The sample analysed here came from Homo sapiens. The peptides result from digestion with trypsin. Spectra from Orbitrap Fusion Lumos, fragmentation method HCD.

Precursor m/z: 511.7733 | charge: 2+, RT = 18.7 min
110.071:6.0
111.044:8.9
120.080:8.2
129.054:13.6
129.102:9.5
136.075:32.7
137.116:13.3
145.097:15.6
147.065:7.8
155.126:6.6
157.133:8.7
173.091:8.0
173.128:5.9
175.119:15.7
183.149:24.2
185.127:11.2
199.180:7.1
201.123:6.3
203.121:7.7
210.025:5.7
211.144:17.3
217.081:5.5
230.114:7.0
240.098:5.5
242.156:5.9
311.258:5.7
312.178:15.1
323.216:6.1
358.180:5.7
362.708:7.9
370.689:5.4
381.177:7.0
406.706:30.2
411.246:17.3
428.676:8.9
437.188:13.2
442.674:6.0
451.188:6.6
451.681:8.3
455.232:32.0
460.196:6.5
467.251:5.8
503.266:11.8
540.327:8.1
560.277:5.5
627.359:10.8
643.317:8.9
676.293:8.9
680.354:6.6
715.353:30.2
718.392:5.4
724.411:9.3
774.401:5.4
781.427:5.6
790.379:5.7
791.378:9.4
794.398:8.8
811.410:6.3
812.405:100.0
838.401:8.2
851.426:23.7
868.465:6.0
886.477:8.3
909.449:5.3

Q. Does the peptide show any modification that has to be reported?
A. Yes, it carries a heavy SILAC label on K9.

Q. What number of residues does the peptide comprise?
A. It contains 9 residues.

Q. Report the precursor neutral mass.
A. It comes to 1021.532 Da, via (m/z − 1.00728) × 2.

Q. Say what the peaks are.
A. 155.126 -> y1 +K(+8.01), 715.353 -> y6, 358.180 -> y6^2, 812.405 -> y7 +P, 406.706 -> y7^2, 909.449 -> y8 +P, 455.232 -> y8^2, 211.144 -> b2 +LP, 137.116 -> y1-18, 794.398 -> y7-18, 183.149 -> a2, 503.266 -> precursor-17^2, 381.177 -> int(PPAD), 136.075 -> immonium Y

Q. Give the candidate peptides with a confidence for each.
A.
* LPPPADYNK(+8.01) (prob. 0.95)

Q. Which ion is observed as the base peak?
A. The peak at m/z 812.405 comes from y7, that is, the last 7 residues (PPADYNK), charge 1+.

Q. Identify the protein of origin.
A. RNA-binding protein FXR2 (FXR2, P51116), residues 59 to 67.

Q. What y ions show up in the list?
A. y1, y6, y7 and y8.

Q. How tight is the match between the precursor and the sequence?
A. The computed m/z is 511.7735; the error is therefore -0.3 ppm.